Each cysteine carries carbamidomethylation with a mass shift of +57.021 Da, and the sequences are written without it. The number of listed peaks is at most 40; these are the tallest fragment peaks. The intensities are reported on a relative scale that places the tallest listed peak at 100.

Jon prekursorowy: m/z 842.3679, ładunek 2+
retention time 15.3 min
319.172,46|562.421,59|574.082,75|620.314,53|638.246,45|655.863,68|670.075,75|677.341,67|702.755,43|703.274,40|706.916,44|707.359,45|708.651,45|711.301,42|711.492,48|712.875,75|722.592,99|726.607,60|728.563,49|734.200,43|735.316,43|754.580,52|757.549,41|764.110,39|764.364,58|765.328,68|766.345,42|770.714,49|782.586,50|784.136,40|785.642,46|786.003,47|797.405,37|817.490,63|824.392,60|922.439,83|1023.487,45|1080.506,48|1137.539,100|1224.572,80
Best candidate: GSNSNSGGTGTSGPGFSGR
Chance of being right: 99%
Share of listed intensity explained: 26% | Bond coverage: 9 of 18 | Residues whose order the peaks leave open: G1-N5, G10-T11, P14-F16, S17-R19
Ion assignments: y3 at 319.172 | y6 at 620.314 | y7 at 677.341 | y8 at 764.364 | y10 at 922.439 | y11 at 1023.487 | y12 at 1080.506 | y13 at 1137.539 | y14 at 1224.572

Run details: The protein sample was treated with trypsin for digestion. The measurements used LTQ Orbitrap Elite as the mass spectrometer and HCD for fragmentation.